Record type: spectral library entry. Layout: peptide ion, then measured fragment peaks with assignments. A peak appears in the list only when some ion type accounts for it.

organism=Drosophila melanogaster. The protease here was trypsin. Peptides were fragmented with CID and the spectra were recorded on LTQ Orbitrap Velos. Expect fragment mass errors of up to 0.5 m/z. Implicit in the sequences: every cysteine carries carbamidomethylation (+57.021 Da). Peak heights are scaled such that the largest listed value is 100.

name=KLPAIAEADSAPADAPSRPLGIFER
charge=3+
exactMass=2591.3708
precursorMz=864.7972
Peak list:
622.1:86.0 "y11 2+"
763.7:28.3 "y14 2+"
784.7:70.4 "y23 3+"
799.2:12.8 "y15 2+"
803.1:92.5 "b17 2+"
822.5:21.3 "y24 3+"
831.6:6.9 "y7"
900.2:36.1 "y17 2+"
935.7:52.9 "y18 2+"
1000.2:57.0 "y19 2+"
1035.7:100.0 "y20 2+"
1092.3:32.1 "y21 2+"
1127.8:16.7 "y22 2+"
1176.3:85.1 "y23 2+"
1232.8:6.2 "y24 2+"
1242.7:12.8 "y11"
1243.7:6.8 "y11 13C"
1350.6:5.8 "b14"
END
Conf.: secure

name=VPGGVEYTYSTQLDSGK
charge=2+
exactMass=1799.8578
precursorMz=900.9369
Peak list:
283.3:3.3 "a4"
291.2:3.8 "y3"
311.3:4.3 "b4"
519.3:5.5 "y5"
539.3:4.7 "b6"
647.4:3.2 "y6"
748.4:8.2 "y7"
785.3:6.1 "b8-H2O"
835.4:19.7 "y8"
836.4:5.0 "y8 13C"
851.6:100.0 "y16 2+"
966.3:5.3 "b9"
998.4:25.7 "y9"
999.4:8.8 "y9 13C"
1035.3:3.4 "b10-H2O"
1099.5:38.5 "y10"
1100.5:16.2 "y10 13C"
1245.5:3.3 "y11-NH3"
1262.5:35.0 "y11"
1263.5:14.7 "y11 13C"
1373.6:5.4 "y12-H2O"
1374.7:3.1 "y12-H2O 13C"
1391.6:34.4 "y12"
1392.6:16.1 "y12 13C"
1490.6:3.4 "y13"
1491.6:3.0 "y13 13C"
1510.7:4.8 "b14"
1511.6:4.1 "b14 13C"
1547.7:3.8 "y14"
1604.7:13.7 "y15"
1605.6:8.6 "y15 13C"
END
Conf.: secure

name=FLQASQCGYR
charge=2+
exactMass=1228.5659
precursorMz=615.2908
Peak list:
233.3:17.2 "a2"
261.3:12.2 "b2"
385.9:5.0 "y6 2+"
389.3:17.9 "b3"
395.3:17.2 "y3"
460.3:9.7 "b4"
476.4:98.5 "y8-H2O 2+"
485.3:44.5 "y8 2+"
529.2:4.9 "b5-H2O"
541.9:14.9 "y9 2+"
547.3:7.8 "b5"
555.2:39.2 "y4"
556.4:8.7 "y4 13C"
666.3:4.2 "y5-NH3"
675.4:5.0 "b6"
683.3:29.2 "y5"
684.3:5.6 "y5 13C"
770.4:75.8 "y6"
771.4:19.5 "y6 13C"
835.4:4.4 "b7"
841.4:100.0 "y7"
842.5:25.6 "y7 13C"
952.4:12.6 "y8-NH3"
969.4:61.7 "y8"
970.4:17.2 "y8 13C"
1055.4:5.8 "b9"
END
Conf.: secure